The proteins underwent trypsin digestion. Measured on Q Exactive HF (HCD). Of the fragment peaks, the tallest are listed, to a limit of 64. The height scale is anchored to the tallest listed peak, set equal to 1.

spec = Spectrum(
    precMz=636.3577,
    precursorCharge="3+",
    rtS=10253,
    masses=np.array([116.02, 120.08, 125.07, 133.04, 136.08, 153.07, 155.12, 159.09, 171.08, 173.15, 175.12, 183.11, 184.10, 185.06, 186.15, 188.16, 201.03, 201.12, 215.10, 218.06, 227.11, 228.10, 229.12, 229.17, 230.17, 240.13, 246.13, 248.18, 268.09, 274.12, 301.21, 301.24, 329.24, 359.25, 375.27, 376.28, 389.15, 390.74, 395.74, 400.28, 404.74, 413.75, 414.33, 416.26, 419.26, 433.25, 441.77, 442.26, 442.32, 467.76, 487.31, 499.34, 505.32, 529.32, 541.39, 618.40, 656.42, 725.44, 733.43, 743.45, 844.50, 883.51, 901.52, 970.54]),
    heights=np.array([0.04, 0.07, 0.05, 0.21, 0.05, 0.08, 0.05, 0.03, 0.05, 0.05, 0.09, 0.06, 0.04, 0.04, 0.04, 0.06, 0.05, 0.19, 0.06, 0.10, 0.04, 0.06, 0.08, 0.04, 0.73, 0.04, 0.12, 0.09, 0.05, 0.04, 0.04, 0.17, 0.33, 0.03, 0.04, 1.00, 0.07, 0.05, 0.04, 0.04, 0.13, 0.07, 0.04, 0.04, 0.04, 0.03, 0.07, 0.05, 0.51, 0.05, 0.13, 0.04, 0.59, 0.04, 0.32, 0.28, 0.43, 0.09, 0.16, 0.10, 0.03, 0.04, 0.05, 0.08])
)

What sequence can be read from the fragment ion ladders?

The neutral mass calculated from the precursor m/z 636.3577 and charge 3+ is 1906.051 Da.

Beginning at water plus a proton (19.018), read the y ions from the C-terminus:
y1 376.28: +357.26 = K(+229.16)
y2 505.32: +129.04 = E
y3 618.40: +113.08 = L/I
y4 733.43: +115.03 = D
From the final y ion to the full peptide (MH+): 1173.63 = an open gap

b series, N-terminal residue first, counted from a proton (1.007):
b1 329.24: +328.23 = V with the terminal +229.16
b2 442.32: +113.08 = L/I
b3 541.39: +99.07 = V
b4 656.42: +115.03 = D
b5 743.45: +87.03 = S
b6 844.50: +101.05 = T
b7 901.52: +57.02 = G

The complement of y 733.43 lies 273.12 from b 901.52: a gap, perhaps C(+57.02) + L/I, or S + W

These singly charged ions give only part of the sequence: (tmt)-VLVDSTG[gap 273.12]DLEK(tmt). I and L are not distinguished.

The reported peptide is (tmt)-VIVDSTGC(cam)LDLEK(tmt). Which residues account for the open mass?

The gap of 273.12 is C(cam)L, calculated 273.115.
Total: 1906.049 Da calculated, 1906.051 Da from the precursor.

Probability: 99%
Peak identities:
ion	m/z
y1	376.28
whole tag	230.17
y2	505.32
b2	442.32
b4	656.42
b1	329.24
b3	541.39
y3	618.40
imm(C(cam))	133.04
int LD-CO	201.12
a1	301.24
y4	733.43
y2-H2O	487.31
int C(cam)L-CO	246.13
b5	743.45
int GC(cam)	218.06
b5-H2O	725.44
int LD	229.12
int C(cam)LD	389.15
int VD	215.10
b7	901.52
int C(cam)L	274.12
b7-H2O	883.51
a2	414.33
b6	844.50
y1-NH3	359.25